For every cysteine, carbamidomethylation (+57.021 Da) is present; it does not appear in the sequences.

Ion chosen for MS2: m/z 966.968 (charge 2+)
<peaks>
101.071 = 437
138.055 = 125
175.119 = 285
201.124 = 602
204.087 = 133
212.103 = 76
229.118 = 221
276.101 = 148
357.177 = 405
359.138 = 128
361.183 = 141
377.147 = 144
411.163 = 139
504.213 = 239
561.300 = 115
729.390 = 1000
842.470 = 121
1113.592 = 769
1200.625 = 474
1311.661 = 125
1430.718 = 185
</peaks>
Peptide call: DIQM[+15.9949]TQSPSSLPASLGER
P(correct): 0.99
Could also be: n/a
Calculated monoisotopic mass: 1931.9259 Da
Explained intensity: 89%
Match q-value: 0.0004
Protein: Ig-like domain-containing protein (ENSRNOG00000066082, A0A8I5ZXY4)
Residues: 10-27
Species: Rattus norvegicus
Cleavage: one end was not made by the enzyme
Order not fixed by the main ion series: D1-I2, T5-Q6, P8-S10, P12-A13, S14-L15, G16-E17
What each peak is: y1 at 175.119, y3 at 361.183, y5 at 561.300, y7 at 729.390, y8 at 842.470, y11 at 1113.592, y12 at 1200.625, b2 at 229.118, b3 at 357.177, b4 at 504.213, y13-NH3 at 1311.661, a2 at 201.124, int QM[+15.9949] at 276.101, int QM[+15.9949]T-H2O at 359.138, int QM[+15.9949]T at 377.147, Imm-Q at 101.071

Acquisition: The analysed material came from Rattus norvegicus. Sample details: method: nanoLC-MS/MS, data-dependent acquisition, label-free. Digestion enzyme: trypsin.